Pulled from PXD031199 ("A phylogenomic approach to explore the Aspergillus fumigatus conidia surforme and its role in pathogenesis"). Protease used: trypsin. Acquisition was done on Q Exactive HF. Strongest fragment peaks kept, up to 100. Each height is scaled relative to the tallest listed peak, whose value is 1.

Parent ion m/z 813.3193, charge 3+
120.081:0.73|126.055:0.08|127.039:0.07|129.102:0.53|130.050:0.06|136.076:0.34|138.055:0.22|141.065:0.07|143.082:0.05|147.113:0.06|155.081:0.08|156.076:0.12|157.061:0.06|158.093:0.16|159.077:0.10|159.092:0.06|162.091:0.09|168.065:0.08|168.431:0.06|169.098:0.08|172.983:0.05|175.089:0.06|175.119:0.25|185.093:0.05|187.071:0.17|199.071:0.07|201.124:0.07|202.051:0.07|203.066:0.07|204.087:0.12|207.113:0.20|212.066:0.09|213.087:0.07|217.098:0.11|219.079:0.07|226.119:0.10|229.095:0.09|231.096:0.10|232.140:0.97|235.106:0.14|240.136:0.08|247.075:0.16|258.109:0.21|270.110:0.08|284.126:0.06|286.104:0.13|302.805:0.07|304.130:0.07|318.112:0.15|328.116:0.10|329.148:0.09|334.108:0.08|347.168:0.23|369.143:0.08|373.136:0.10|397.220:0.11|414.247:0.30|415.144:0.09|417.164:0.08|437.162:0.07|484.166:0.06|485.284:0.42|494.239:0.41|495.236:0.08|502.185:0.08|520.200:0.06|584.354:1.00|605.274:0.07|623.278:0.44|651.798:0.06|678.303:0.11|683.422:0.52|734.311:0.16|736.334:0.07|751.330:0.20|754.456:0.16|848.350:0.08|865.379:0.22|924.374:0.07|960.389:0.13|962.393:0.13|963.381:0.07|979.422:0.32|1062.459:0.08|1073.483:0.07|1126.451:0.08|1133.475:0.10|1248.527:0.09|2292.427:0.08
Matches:
#1 FSSDTEADAAMDAM[Oxidation]NNQEFDGR 0.80
#2 FSSDTEADAAM[Oxidation]DAMNNQEFDGR 0.15
The fragments leave the site open.
Matched peaks for the first candidate: 175.119 (y1 +R); 232.140 (y2 +G); 347.168 (y3 +D); 494.239 (y4 +F); 623.278 (y5 +E); 751.330 (y6 +Q); 865.379 (y7 +N); 979.422 (y8 +N); 235.106 (b2 +FS); 437.162 (b4 +SD); 924.374 (b9); 1126.451 (b11 +AM); 158.093 (y1-NH3); 605.274 (y5-H2O); 734.311 (y6-NH3); 848.350 (y7-NH3); 962.393 (y8-NH3); 1062.459 (y9-CH4SO); 1248.527 (y11-CH4SO); 217.098 (b2-H2O); 304.130 (b3-H2O); 520.200 (b5-H2O); 207.113 (a2); 258.109 (internal-ADA); 318.112 (internal-AMD); 329.148 (internal-ADAA); 334.108 (internal-DAM[Oxidation]); 417.164 (internal-DTEA); 120.081 (Imm-F)